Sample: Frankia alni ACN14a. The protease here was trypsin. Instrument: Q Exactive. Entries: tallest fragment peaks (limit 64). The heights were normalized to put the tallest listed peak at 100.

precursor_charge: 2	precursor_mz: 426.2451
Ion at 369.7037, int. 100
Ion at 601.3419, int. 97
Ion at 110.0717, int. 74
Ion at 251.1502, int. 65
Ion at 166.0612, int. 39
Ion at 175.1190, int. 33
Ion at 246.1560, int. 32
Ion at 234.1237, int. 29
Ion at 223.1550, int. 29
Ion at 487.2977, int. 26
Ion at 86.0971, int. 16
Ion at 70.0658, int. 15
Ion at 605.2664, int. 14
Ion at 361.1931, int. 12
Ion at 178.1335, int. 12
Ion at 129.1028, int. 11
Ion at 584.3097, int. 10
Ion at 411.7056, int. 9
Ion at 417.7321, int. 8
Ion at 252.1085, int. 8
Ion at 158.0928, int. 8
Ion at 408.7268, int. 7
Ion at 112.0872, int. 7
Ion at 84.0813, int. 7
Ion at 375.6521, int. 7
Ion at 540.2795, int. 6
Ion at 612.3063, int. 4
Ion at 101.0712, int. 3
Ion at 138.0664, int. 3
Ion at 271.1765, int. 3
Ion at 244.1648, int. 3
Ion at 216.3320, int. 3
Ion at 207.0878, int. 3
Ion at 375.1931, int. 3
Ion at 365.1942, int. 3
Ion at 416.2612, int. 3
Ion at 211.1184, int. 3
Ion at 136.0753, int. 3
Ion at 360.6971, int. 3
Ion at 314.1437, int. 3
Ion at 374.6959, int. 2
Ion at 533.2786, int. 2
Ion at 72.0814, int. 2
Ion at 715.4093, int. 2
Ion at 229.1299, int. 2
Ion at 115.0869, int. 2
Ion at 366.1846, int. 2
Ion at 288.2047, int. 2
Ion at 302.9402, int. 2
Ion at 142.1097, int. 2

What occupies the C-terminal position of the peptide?
Arginine, symbol R.

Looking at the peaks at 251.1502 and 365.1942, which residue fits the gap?
The residue matching the gap of 114.0440 is asparagine (N), residue mass 114.0429.

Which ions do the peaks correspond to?
175.1190	y1 +R
288.2047	y2 +L
416.2612	y3 +Q
487.2977	y4 +A
601.3419	y5 +N
369.7037	y6^2+ +H
251.1502	b2 +LH
365.1942	b3 +N
158.0928	y1-NH3
271.1765	y2-NH3
584.3097	y5-NH3
361.1931	y6-NH3^2+
223.1550	a2
417.7321	precursor-NH3^2+
252.1085	internal-HN
314.1437	internal-NAQ
86.0971	L/I immonium
101.0712	Q immonium
110.0717	H immonium
112.0872	R-NH3 immonium

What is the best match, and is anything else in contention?
LHNAQLR [confident, 99%]

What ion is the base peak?
m/z 369.7037 is assigned as y6^2+, that is, the last 6 residues (HNAQLR), charge 2+.

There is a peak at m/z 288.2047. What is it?
m/z 288.2047, ion y2, the last 2 residues (LR), charge 1+.